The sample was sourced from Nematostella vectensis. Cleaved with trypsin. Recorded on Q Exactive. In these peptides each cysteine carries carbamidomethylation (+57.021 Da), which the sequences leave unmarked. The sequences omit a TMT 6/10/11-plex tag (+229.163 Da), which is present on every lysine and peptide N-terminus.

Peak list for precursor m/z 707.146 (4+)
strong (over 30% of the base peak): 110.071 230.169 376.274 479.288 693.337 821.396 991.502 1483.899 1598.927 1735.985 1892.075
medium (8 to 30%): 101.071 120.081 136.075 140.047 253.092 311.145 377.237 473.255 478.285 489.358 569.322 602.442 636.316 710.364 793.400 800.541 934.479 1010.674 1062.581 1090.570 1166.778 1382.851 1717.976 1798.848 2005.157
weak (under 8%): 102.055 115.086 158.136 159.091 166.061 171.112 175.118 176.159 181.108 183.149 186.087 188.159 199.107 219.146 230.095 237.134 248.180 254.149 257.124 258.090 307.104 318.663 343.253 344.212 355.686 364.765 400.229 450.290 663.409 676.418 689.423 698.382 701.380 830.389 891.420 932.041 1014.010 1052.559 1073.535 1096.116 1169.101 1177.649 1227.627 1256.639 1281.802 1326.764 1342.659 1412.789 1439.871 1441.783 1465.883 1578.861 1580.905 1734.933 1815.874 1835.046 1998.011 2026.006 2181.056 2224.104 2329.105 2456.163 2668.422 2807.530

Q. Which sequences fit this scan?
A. NEYGQLGVHDTTDRPLPTLLK
Posterior probability: 0.99

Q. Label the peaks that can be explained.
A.
- 101.07: Q immonium
- 102.06: E immonium
- 110.07: H immonium
- 136.08: Y immonium
- 171.11: int LG
- 186.09: int GQ
- 199.11: int PT
- 230.17: intact tag
- 237.13: int VH
- 253.09: int HD
- 344.21: b_1
- 376.27: y_1
- 473.26: b_2
- 489.36: y_2
- 602.44: y_3
- 636.32: b_3
- 693.34: b_4
- 793.40: a_5
- 800.54: y_5
- 821.40: b_5
- 830.39: b_13^2
- 934.48: b_6
- 991.50: b_7
- 1010.67: y_7
- 1062.58: a_8
- 1073.54: b_8-NH3
- 1090.57: b_8
- 1166.78: y_8
- 1169.10: b_19^2
- 1227.63: b_9
- 1281.80: y_9
- 1342.66: b_10
- 1382.85: y_10
- 1465.88: y_11-H2O
- 1483.90: y_11
- 1580.91: y_12-H2O
- 1598.93: y_12
- 1717.98: y_13-H2O
- 1735.99: y_13
- 1798.85: b_14-NH3
- 1815.87: b_14
- 1835.05: y_14
- 1892.08: y_15
- 1998.01: a_16
- 2005.16: y_16
- 2026.01: b_16
- 2224.10: b_18

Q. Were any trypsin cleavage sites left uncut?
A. It has none.

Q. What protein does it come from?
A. HECT domain-containing protein (NEMVEDRAFT_v1g191874, A7SNX9), residues 220 to 240.

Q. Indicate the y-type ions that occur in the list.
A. y1, y2, y3, y5, y7, y8, y9, y10, y11, y12, y13, y14, y15 and y16.

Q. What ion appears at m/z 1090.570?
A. The ion at m/z 1090.570 is b_8, corresponding to the first 8 residues (NEYGQLGV), charge 1+.